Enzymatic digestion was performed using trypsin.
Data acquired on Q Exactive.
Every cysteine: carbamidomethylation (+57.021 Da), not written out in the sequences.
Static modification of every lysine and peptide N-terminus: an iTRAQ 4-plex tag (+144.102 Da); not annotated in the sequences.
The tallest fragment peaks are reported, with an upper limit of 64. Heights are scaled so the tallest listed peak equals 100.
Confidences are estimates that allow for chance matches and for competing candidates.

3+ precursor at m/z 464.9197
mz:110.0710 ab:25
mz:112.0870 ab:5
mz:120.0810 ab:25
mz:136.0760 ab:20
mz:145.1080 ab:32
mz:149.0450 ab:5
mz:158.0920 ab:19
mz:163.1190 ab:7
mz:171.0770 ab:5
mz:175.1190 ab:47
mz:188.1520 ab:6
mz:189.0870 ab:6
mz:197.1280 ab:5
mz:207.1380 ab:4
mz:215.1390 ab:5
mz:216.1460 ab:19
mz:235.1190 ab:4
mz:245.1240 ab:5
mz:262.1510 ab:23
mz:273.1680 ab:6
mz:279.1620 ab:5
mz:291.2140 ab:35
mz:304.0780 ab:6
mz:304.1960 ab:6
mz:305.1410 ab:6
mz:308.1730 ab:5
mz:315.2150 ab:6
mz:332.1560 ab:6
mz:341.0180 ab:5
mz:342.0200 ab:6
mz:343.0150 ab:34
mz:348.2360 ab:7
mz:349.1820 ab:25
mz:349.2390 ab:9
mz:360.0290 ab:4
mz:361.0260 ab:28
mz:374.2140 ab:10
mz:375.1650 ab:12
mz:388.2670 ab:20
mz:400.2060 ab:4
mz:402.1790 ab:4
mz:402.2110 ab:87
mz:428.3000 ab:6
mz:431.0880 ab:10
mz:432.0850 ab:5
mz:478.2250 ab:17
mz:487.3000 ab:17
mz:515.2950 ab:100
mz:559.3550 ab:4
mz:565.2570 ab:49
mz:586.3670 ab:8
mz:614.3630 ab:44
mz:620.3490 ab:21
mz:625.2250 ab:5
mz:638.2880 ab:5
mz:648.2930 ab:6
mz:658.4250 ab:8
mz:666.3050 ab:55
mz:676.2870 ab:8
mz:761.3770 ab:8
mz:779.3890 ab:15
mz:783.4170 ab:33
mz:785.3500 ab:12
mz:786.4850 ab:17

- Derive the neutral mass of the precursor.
  Computed: 1391.737 Da. Method: (m/z − 1.00728) × 3.

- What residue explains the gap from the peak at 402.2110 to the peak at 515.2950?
  Observed difference: 113.0840. Matching residue: leucine or isoleucine (L/I). Residue mass: 113.0841.

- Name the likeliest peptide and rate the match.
  1) AGELVLTSESSR	very strong, 99%

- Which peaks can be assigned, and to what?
  112.0870 is immonium R-NH3 | 145.1080 is tag ion | 158.0920 is y1-NH3 | 171.0770 is internal TS-H2O | 175.1190 is y1 | 188.1520 is a1 | 189.0870 is internal TS | 197.1280 is internal LT-H2O | 215.1390 is internal LT | 216.1460 is b1 | 245.1240 is y2-NH3 | 262.1510 is y2 | 273.1680 is b2 | 332.1560 is y3-NH3 | 349.1820 is y3 | 374.2140 is a3 | 402.2110 is b3 | 478.2250 is y4 | 487.3000 is a4 | 515.2950 is b4 | 565.2570 is y5 | 586.3670 is a5 | 614.3630 is b5 | 648.2930 is y6-H2O | 666.3050 is y6 | 761.3770 is y7-H2O | 779.3890 is y7

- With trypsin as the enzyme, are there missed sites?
  No missed sites.

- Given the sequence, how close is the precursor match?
  Taking 464.9199 as the calculated m/z, the error equals -0.4 ppm.

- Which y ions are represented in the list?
  y1, y2, y3, y4, y5, y6 and y7.

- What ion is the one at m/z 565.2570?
  m/z 565.2570, ion y5, the last 5 residues (SESSR), charge 1+.